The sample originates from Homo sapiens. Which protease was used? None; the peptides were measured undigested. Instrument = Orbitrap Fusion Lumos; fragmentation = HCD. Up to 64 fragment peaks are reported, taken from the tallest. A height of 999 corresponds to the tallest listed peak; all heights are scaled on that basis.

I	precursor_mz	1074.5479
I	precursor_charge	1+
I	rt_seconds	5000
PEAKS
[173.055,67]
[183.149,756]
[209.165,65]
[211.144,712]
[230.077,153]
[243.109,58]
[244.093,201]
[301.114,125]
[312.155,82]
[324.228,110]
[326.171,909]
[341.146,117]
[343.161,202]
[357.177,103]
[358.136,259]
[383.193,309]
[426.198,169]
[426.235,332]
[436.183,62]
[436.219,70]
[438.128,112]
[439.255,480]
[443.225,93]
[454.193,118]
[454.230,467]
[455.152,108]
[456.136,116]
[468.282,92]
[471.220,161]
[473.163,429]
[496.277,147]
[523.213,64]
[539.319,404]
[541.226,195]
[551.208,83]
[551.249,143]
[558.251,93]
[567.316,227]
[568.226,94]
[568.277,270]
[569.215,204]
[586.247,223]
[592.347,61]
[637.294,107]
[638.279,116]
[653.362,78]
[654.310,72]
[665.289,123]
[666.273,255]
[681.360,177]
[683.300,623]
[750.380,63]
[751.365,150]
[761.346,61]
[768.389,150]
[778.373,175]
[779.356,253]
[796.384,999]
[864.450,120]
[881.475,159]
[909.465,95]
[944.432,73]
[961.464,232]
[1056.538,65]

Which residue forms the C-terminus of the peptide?
The residue is phenylalanine (F).

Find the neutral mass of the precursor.
In daltons, 1073.541, from (m/z − 1.00728) × 1.

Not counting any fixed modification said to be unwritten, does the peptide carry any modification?
Nope.

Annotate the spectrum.
  961.464 y9
  211.144 b2 +LP
  324.228 b3 +I
  439.255 b4 +D
  496.277 b5 +G
  567.316 b6 +A
  681.360 b7 +N
  796.384 b8 +D
  909.465 b9 +L
  944.432 y9-17
  778.373 b8-18
  779.356 b8-17
  183.149 a2
  468.282 a5
  539.319 a6
  653.362 a7
  768.389 a8
  881.475 a9
  1056.538 precursor-18
  243.109 int. GAN
  244.093 int. DGA
  301.114 int. AND
  326.171 int. PID
  343.161 int. NDL
  357.177 int. IDGA
  358.136 int. DGAN
  383.193 int. PIDG
  454.230 int. PIDGA
  568.277 int. PIDGAN

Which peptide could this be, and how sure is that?
LPIDGANDLF (prob. 99%)

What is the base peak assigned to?
Assignment for m/z 796.384: b8, i.e. the first 8 residues (LPIDGAND), charge 1+.

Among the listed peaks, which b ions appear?
b2, b3, b4, b5, b6, b7, b8 and b9.

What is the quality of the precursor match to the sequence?
Theory gives m/z 1074.5466; the error is then +1.2 ppm.